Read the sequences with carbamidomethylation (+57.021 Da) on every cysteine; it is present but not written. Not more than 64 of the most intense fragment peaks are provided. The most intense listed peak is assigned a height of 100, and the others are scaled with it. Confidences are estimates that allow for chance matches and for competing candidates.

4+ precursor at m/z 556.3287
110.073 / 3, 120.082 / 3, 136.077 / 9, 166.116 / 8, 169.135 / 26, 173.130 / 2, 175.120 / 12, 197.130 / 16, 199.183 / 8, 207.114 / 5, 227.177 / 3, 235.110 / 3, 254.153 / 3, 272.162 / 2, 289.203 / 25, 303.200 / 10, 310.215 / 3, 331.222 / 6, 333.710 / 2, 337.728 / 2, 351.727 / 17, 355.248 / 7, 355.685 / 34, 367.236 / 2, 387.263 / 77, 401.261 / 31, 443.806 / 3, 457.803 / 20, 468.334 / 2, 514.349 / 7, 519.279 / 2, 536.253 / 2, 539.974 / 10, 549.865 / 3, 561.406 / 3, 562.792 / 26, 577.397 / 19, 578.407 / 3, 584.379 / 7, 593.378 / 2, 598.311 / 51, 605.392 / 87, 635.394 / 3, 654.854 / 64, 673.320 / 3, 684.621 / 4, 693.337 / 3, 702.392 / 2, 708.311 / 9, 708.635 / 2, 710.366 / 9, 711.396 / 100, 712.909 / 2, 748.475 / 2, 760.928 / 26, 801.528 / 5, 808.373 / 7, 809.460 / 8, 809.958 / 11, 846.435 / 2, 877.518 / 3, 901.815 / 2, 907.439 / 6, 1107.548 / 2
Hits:
  VVRLHPVILASIVDSYERR, probability 0.99
Molecular formula: C100H168N30O27
Calculated mass: 2221.2695 Da
Mass error: +7.3 ppm
Neutral mass: 2221.286 Da
Order taken from the database: V1-R3, I12-D14, S15-E17
Explained peaks:
* 711.40 = y(12)++
* 605.39 = b(5)
* 654.85 = y(11)++
* 598.31 = y(10)++
* 355.69 = y(5)++
* 401.26 = b(7)++
* 562.79 = y(9)++
* 760.93 = y(13)++
* 169.14 = int(PV-CO)
* 457.80 = b(8)++
* 577.40 = a(5)
* 351.73 = b(6)++
* 197.13 = int(PV)
* 175.12 = y(1)
* 809.96 = y(14)++ isotope
* 303.20 = b(5)++
* 539.97 = y(14)+++
* 136.08 = immonium Y
* 710.37 = y(5)
* 199.18 = int(IL-CO)
* 809.46 = y(14)++
* 166.12 = y(2)++
* 584.38 = b(11)-H2O++
* 514.35 = b(9)++
* 355.25 = b(3)
* 331.22 = y(2)
* 907.44 = y(7)-NH3
* 254.15 = int(LAS-H2O)
* 693.34 = y(5)-NH3
* 549.87 = b(10)++
* 227.18 = int(IL)
* 310.22 = int(PVI)
* 110.07 = immonium H
* 593.38 = b(11)++
* 519.28 = y(8)++
* 468.33 = b(4)
* 1107.55 = y(9)-NH3
* 702.39 = y(12)-H2O++
* 536.25 = int(SYER)
* 272.16 = int(LAS)

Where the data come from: organism=Homo sapiens. Enzymatic digestion was performed using trypsin. Tandem mass spectra were obtained by HCD.